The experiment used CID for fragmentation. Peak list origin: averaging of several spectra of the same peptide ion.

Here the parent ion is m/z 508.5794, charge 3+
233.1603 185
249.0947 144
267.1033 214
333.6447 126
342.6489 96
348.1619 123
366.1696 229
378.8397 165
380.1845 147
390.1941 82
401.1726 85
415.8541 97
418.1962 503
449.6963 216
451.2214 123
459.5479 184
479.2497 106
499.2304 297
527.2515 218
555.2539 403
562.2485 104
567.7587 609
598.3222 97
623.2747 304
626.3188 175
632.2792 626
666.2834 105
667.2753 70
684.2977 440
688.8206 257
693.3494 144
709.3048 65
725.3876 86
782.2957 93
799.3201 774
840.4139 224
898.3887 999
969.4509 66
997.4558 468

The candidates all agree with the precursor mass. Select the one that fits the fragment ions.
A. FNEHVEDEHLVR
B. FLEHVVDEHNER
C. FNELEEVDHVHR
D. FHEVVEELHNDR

Pick B, FLEHVVDEHNER. Looking at matched b and y ions, we get 1 for A, 18 for B, 1 for C and 1 for D.

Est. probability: 0.99
What each peak is: 233.1603: a2, 249.0947: internal EH-18, 267.1033: internal EH, 333.6447: y5-18(2+), 342.6489: y5(2+), 348.1619: internal EHV-18, 366.1696: internal EHV, 378.8397: y9(3+), 380.1845: internal LEH, 390.1941: b3, 401.1726: y3-17, 418.1962: y3, 449.6963: y7(2+), 451.2214: internal HVVD, 459.5479: y11(3+), 479.2497: internal LEHV, 499.2304: y8(2+), 527.2515: b4, 555.2539: y4, 567.7587: y9(2+), 598.3222: a5, 623.2747: y10-18(2+), 626.3188: b5, 632.2792: y10(2+), 666.2834: y5-18, 667.2753: y5-17, 684.2977: y5, 688.8206: y11(2+), 725.3876: b6, 782.2957: y6-17, 799.3201: y6, 840.4139: b7, 898.3887: y7, 969.4509: b8, 997.4558: y8